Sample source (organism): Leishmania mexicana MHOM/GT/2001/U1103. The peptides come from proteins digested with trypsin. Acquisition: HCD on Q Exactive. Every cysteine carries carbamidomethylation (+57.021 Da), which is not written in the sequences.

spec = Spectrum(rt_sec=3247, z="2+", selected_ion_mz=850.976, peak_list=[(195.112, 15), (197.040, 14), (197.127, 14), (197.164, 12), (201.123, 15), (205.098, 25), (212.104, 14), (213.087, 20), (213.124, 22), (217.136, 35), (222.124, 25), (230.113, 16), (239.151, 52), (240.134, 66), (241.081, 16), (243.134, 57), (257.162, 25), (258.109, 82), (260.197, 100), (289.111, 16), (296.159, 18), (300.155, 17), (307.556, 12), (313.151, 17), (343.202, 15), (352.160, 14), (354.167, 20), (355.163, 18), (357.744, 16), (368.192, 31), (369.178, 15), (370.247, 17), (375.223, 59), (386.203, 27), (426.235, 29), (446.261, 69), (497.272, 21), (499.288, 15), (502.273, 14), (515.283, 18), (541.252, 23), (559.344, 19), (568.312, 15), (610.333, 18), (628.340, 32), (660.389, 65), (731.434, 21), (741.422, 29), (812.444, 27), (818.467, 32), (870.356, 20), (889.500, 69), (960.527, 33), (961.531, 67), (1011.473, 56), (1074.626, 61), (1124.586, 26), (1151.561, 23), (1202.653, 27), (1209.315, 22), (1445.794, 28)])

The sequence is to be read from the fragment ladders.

Converting the precursor at m/z 850.976 (2+) to neutral mass gives 1699.937 Da.

For the y series, read from the C-terminus and start from water plus a proton (19.018):
y2 260.197: +241.179 = maybe K + L/I; order not shown
y3 375.223: +115.026 = D
y4 446.261: +71.038 = A
y5 559.344: +113.083 = L/I
y6 660.389: +101.045 = T
y7 731.434: +71.045 = A
y8 818.467: +87.033 = S
y9 889.500: +71.033 = A
y10 960.527: +71.027 = A
y12 1202.653: +242.126 = maybe E + L/I, or K + N; order not shown
Mass difference, last y ion to MH+: 498.29 = a gap of unknown composition

The b-ion series, read from the N-terminus, with a start of 1.007 (one proton):
b2 257.162: +256.155 = maybe K + Q; order not shown
b3 386.203: +129.041 = E
b4 499.288: +113.085 = L/I
b5 628.340: +129.052 = E
b6 741.422: +113.082 = L/I
b7 812.444: +71.022 = A

The steps fix <256.155>ELELAASATLAD<241.179>, where a mass stands for residues that they leave open. Leu and Ile weigh the same, so both are written L.

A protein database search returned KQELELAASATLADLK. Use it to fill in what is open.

Gap 256.155 -> KQ (256.154)
Gap 241.179 -> LK (241.179)
Whole peptide: calculated 1699.936 Da, measured 1699.937.

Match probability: 99%
Explained peaks:
internal AAS-H2O: 212.104
internal AAS: 230.113
b2-H2O: 239.151
b2-NH3: 240.134
internal EL: 243.134
b2: 257.162
internal QE: 258.109
y2: 260.197
internal LAD: 300.155
b3-H2O: 368.192
b3-NH3: 369.178
y3: 375.223
b3: 386.203
y4: 446.261
b4: 499.288
y5: 559.344
b5: 628.340
y6: 660.389
y7: 731.434
b6: 741.422
b7: 812.444
y8: 818.467
y9: 889.500
y10: 960.527
b11-H2O: 1124.586
y12: 1202.653